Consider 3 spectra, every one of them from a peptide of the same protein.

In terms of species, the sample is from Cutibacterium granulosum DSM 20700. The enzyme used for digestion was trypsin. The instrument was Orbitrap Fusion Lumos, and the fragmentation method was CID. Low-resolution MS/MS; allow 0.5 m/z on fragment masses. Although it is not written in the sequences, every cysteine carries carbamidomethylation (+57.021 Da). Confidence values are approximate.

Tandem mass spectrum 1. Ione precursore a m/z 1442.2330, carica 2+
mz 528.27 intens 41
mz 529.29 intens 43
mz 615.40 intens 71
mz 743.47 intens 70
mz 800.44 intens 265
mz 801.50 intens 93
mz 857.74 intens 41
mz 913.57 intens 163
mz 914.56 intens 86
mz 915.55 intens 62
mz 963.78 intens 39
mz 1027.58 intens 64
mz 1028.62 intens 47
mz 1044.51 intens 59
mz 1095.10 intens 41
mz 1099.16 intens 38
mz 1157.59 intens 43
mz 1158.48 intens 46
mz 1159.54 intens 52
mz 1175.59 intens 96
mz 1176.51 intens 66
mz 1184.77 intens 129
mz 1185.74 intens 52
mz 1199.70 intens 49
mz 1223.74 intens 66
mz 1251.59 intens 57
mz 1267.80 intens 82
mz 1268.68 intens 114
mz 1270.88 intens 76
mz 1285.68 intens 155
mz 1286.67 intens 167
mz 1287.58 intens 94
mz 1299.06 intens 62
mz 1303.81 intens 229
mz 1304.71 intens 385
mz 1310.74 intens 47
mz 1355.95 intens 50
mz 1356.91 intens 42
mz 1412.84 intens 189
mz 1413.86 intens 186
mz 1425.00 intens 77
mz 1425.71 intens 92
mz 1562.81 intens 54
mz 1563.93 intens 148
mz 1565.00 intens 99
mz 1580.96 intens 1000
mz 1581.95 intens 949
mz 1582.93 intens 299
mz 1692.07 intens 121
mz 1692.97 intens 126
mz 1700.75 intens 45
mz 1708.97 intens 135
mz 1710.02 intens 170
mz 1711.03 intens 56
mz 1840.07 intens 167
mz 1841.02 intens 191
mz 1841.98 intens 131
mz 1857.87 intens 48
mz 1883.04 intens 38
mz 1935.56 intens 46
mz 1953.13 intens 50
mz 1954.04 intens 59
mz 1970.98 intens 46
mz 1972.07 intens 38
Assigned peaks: 528.27 = y6; 615.40 = y7 +S; 800.44 = y10 +GGA; 913.57 = y11 +L; 1184.77 = y14 +GTL; 1355.95 = y16 +GN; 1412.84 = y17 +G; 1580.96 = y19 +PA; 1708.97 = y20 +Q; 1840.07 = y21 +M; 1953.13 = y22 +L; 529.29 = b5; 1044.51 = b10; 1175.59 = b11 +M; 1303.81 = b12 +Q; 1857.87 = b19; 1970.98 = b20 +L; 1562.81 = y19-H2O; 1563.93 = y19-NH3; 1027.58 = b10-NH3; 1157.59 = b11-H2O; 1158.48 = b11-NH3; 1285.68 = b12-H2O; 1286.67 = b12-NH3; 801.50 = y10 isotope; 1028.62 = b10-NH3 isotope; 1176.51 = b11 isotope; 1185.74 = y14 isotope; 1287.58 = b12-NH3 isotope; 1356.91 = y16 isotope; 1413.86 = y17 isotope; 1565.00 = y19-NH3 isotope; 1581.95 = y19 isotope; 1710.02 = y20 isotope; 1841.02 = y21 isotope; 1972.07 = b20 isotope
Rank 1: LSTQVGANCLMQPAGGNGTLLGGASGVAPGK [99%]

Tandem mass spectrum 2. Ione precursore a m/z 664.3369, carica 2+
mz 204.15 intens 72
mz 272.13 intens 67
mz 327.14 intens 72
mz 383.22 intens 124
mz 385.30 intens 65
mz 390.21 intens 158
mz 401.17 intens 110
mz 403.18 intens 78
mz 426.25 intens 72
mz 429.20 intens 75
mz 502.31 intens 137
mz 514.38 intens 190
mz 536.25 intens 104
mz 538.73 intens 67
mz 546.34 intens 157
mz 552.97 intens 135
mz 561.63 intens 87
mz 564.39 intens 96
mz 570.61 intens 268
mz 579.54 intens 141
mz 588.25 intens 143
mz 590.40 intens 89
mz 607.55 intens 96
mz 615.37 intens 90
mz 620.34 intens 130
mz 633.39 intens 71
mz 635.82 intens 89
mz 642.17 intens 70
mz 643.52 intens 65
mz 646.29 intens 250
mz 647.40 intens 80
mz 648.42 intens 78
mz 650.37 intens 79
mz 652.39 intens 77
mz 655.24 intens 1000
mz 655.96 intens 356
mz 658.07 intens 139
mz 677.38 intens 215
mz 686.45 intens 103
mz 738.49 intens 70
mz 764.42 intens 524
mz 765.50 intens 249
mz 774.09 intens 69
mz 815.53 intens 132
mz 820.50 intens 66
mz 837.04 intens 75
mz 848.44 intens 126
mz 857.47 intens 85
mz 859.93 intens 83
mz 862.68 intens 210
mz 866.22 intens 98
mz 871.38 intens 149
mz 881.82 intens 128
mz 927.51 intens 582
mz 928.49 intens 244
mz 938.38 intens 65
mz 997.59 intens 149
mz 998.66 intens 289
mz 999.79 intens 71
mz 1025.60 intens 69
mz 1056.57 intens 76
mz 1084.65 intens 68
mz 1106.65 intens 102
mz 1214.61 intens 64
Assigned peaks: 204.15 = y2 +GK; 390.21 = y4 +SV; 590.40 = y6 +SL; 677.38 = y7 +S; 764.42 = y8 +S; 927.51 = y9 +Y; 1056.57 = y10 +E; 579.54 = y11++ +T; 1214.61 = y12 +G; 272.13 = b3 +IGT; 401.17 = b4 +E; 564.39 = b5 +Y; 738.49 = b7 +SS; 938.38 = b9 +SL; 1025.60 = b10 +S; 383.22 = b4-H2O; 546.34 = b5-H2O; 633.39 = b6-H2O; 1106.65 = b11-H2O; 536.25 = a5; 655.24 = precursor-H2O++; 765.50 = y8 isotope; 928.49 = y9 isotope
Rank 1: IGTEYSSSLSVGK [90%]

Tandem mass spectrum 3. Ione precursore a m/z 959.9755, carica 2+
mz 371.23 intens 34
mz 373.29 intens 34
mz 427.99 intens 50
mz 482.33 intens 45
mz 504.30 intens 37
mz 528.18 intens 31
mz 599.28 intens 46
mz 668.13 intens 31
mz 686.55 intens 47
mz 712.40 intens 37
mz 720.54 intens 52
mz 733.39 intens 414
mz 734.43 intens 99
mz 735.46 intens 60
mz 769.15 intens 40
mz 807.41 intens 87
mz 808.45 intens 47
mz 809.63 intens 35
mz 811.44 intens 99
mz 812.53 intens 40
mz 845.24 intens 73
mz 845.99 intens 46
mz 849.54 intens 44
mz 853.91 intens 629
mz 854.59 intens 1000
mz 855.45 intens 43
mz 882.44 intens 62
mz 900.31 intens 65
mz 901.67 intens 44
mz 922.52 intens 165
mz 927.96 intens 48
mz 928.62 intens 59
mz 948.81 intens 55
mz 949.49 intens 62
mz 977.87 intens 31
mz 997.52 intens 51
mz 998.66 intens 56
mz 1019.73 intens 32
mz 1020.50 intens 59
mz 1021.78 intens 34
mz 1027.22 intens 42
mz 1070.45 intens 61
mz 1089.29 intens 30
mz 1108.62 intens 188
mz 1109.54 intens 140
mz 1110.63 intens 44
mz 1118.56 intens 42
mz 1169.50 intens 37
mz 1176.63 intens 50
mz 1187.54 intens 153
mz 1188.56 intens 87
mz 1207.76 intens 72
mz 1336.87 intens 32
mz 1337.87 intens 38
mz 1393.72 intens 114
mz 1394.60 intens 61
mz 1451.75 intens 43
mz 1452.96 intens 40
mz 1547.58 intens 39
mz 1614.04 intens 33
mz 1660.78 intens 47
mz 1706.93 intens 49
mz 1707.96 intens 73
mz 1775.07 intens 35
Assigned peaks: 373.29 = y3 +ILK; 504.30 = y4 +M; 720.54 = y6 +SE; 807.41 = y7 +S; 922.52 = y8 +D; 1108.62 = y9 +W; 1207.76 = y10 +V; 1451.75 = y12 +DE; 1706.93 = y15 +PSA; 853.91 = y15++; 712.40 = b7; 811.44 = b8 +V; 997.52 = b9 +W; 808.45 = y7 isotope; 812.53 = b8 isotope; 1109.54 = y9 isotope
Rank 1: IVPSADEVWDSSEMILK [99%]

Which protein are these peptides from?
Alanine dehydrogenase (H641_02918, U1F0M3).

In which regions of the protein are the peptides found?
IVPSADEVWDSSEMILK (57-73), LSTQVGANCLMQPAGGNGTLLGGASGVAPGK (140-170), IGTEYSSSLSVGK (215-227).

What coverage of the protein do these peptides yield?
61 of 371 amino acid residues (16%).